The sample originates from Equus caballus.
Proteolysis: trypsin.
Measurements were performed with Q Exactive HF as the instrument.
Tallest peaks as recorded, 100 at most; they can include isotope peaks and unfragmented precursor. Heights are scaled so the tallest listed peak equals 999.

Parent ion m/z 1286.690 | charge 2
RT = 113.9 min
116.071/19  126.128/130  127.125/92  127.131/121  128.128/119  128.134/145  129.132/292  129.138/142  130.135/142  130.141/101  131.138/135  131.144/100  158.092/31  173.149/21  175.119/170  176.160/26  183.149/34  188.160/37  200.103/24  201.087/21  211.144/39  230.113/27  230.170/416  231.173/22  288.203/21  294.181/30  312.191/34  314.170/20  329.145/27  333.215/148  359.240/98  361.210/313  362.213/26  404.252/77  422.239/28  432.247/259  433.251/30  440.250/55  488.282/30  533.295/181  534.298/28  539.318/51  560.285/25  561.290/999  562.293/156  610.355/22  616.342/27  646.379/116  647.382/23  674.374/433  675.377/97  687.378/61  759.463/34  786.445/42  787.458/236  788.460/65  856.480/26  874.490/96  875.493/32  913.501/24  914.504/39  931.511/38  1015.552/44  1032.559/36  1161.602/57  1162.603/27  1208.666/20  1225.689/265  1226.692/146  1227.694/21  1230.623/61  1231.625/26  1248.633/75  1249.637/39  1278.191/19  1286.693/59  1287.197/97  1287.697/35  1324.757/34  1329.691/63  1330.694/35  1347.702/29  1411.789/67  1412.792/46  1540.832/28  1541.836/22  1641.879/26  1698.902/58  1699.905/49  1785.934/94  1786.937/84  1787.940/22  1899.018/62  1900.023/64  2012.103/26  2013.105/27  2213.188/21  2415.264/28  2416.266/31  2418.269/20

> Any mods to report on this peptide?
Yes - a TMT 6/10/11-plex tag on the N-terminus.

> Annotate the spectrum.
  126.128 tag reporter
  127.125 tag reporter
  127.131 tag reporter
  128.128 tag reporter
  128.134 tag reporter
  129.132 tag reporter
  129.138 tag reporter
  130.135 tag reporter
  130.141 tag reporter
  131.138 tag reporter
  131.144 tag reporter
  158.092 y1-NH3
  175.119 y1
  183.149 int(PL-CO)
  200.103 int(AQ)
  201.087 int(AE)
  211.144 int(PL)
  230.113 int(TQ)
  230.170 whole tag
  231.173 whole tag isotope
  288.203 y2
  294.181 int(PLT-H2O)
  312.191 int(PLT)
  314.170 int(AEI)
  329.145 int(AQE)
  333.215 a1
  359.240 y3
  361.210 b1
  362.213 b1 isotope
  404.252 a2
  432.247 b2
  433.251 b2 isotope
  440.250 int(PLTQ)
  488.282 y4
  533.295 a3
  534.298 a3 isotope
  539.318 int(PLTQV)
  561.290 b3
  562.293 b3 isotope
  610.355 int(PLTQVA)
  616.342 y5
  646.379 a4
  647.382 a4 isotope
  674.374 b4
  675.377 b4 isotope
  687.378 y6
  759.463 a5
  786.445 y7
  787.458 b5
  788.460 b5 isotope
  856.480 b6-H2O
  874.490 b6
  875.493 b6 isotope
  913.501 b7-H2O
  914.504 y8
  931.511 b7
  1015.552 y9
  1032.559 b8
  1161.602 b9
  1162.603 b9 isotope
  1208.666 y11-NH3
  1225.689 y11
  1226.692 y11 isotope
  1227.694 y11 2nd isotope
  1230.623 b10-H2O
  1231.625 b10-H2O isotope
  1248.633 b10
  1249.637 b10 isotope
  1286.693 prec^2+
  1287.197 prec^2+ isotope
  1287.697 prec^2+ 2nd isotope
  1324.757 y12
  1329.691 b11-H2O
  1330.694 b11-H2O isotope
  1347.702 b11
  1411.789 y13
  1412.792 y13 isotope
  1540.832 y14
  1541.836 y14 isotope
  1641.879 y15
  1698.902 y16
  1699.905 y16 isotope
  1785.934 y17
  1786.937 y17 isotope
  1787.940 y17 2nd isotope
  1899.018 y18
  1900.023 y18 isotope
  2012.103 y19
  2013.105 y19 isotope

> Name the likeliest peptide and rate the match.
[TMT6plex]-MAEILSGTESVPLTQVAQEALR - confident

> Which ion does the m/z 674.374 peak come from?
That peak, m/z 674.374, is b4: the first 4 residues (MAEI), charge 1+.